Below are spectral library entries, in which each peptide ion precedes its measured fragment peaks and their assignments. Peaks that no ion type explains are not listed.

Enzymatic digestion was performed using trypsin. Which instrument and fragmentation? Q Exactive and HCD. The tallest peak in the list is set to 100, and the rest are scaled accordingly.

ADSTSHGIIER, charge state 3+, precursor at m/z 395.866
[84.045,16] "Imm-E-H2O"
[86.097,96] "Imm-L/I"
[88.039,7] "Imm-D"
[102.055,4] "Imm-E"
[110.071,59] "Imm-H"
[158.092,15] "y1-NH3"
[159.076,54] "a2"
[175.118,57] "y1"
[187.071,45] "b2"
[304.161,7] "y2"
[362.706,71] "y6++"
[406.222,46] "y7++"
[417.244,20] "y3"
[456.746,25] "y8++"
[500.264,87] "y9++"
[548.769,32] "y10-H2O++"
[557.777,58] "y10++"
[587.347,100] "y5"
[724.405,24] "y6"
[811.435,24] "y7"
Probability correct: 0.99